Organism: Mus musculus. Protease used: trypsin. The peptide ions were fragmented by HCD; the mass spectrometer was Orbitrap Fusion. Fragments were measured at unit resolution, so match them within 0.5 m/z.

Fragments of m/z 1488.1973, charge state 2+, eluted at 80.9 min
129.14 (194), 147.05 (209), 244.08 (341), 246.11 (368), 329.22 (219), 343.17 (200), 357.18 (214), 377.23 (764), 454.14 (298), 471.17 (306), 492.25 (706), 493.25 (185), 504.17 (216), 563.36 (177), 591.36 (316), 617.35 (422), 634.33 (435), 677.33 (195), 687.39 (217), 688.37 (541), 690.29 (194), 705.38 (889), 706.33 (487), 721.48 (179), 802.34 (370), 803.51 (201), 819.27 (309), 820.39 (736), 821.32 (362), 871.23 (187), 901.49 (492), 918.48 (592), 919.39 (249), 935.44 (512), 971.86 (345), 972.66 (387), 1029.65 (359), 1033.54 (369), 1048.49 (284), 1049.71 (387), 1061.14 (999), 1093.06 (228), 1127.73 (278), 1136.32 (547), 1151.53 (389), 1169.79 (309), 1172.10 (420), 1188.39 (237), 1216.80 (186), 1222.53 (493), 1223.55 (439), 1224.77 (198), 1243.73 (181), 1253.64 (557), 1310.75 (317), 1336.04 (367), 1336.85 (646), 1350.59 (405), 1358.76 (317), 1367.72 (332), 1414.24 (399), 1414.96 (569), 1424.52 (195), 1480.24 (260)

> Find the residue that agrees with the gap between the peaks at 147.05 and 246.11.
The gap amounts to 99.06; the matching residue is valine (V) at residue mass 99.07.

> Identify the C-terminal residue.
Residue: lysine (K).

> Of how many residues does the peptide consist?
Number of residues: 28.

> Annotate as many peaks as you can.
147.05: y1
246.11: y2
377.23: y3
492.25: y4
591.36: y5
820.39: y7
935.44: y8
1048.49: y9
1151.53: y10
1222.53: y11
1350.59: y12
1029.65: y19 2+
1424.52: y26 2+
244.08: b3
357.18: b4
471.17: b5
634.33: b6
819.27: b8
918.48: b9
1033.54: b10
454.14: b5-NH3
802.34: b8-NH3
329.22: a4
677.33: a7
129.14: b2 or y1-H2O
687.39: y6-H2O or b7-H2O
688.37: b7-NH3 or y6-NH3
705.38: y6 or b7
1136.32: y21 2+ or b22 2+
493.25: y4 M+1
803.51: b8-NH3 M+1
821.32: y7 M+1
919.39: b9 M+1
1223.55: y11 M+1

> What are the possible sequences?
GADINYANVDGLTALHQACIDDNVDMVK (secure, 99%)

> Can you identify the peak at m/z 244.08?
Peak m/z 244.08 -> b3: the first 3 residues (GAD), charge 1+.

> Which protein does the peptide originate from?
Protein phosphatase 1 regulatory subunit 12A (Ppp1r12a, Q9DBR7), residues 63 to 90.

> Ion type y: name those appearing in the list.
y1, y2, y3, y4, y5, y7, y8, y9, y10, y11, y12, y19 and y26.